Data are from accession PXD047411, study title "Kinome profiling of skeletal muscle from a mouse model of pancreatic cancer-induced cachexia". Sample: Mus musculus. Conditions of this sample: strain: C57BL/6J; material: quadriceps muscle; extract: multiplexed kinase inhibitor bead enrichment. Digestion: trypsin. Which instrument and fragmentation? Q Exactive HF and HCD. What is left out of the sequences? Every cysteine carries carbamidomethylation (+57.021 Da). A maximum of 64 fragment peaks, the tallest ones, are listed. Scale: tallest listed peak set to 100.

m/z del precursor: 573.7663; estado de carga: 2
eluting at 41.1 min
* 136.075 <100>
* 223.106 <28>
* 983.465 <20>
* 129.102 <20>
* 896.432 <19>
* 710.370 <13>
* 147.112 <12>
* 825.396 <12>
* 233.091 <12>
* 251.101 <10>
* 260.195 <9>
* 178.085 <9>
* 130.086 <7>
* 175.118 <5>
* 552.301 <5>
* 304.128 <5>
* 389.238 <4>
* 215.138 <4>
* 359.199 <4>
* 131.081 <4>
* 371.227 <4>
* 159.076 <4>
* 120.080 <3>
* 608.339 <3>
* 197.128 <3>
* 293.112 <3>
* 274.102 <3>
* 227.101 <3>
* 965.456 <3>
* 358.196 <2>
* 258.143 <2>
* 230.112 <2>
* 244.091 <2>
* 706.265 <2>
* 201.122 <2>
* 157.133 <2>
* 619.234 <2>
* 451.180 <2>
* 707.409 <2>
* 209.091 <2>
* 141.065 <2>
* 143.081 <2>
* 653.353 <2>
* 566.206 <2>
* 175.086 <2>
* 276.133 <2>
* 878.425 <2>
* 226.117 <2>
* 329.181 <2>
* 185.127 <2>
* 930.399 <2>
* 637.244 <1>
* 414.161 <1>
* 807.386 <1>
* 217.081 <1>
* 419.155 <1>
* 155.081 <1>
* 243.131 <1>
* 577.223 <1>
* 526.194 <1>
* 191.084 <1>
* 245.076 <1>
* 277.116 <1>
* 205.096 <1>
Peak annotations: y1-H2O at 129.102 | y1-NH3 at 130.086 | internal-SA-CO at 131.081 | imm Y at 136.075 | internal-SA-H2O at 141.065 | y1 at 147.112 | internal-SA at 159.076 | internal-EL-CO at 215.138 | a2 at 223.106 | b2-H2O at 233.091 | internal-EL at 243.131 | internal-ADG at 244.091 | b2 at 251.101 | y2 at 260.195 | internal-SAD at 274.102 | internal-YE at 293.112 | b3-H2O at 304.128 | y3-H2O at 371.227 | y3 at 389.238 | b4-H2O at 419.155 | internal-GTYE at 451.180 | y4 at 552.301 | b6-H2O at 577.223 | y5 at 653.353 | y6 at 710.370 | y7-H2O at 807.386 | y7 at 825.396 | y8-H2O at 878.425 | y8 at 896.432 | y9-H2O at 965.456 | y9 at 983.465
Sequence: YSADGTYELK (99%)
PTMs: none
Theoretical neutral mass: 1145.5241 Da
Error: -5.2 ppm
Explained intensity: 81%
Cleavages seen: 9 of 9
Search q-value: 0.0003
Cleavage: one end was not made by the enzyme
Stretches of unproven order: none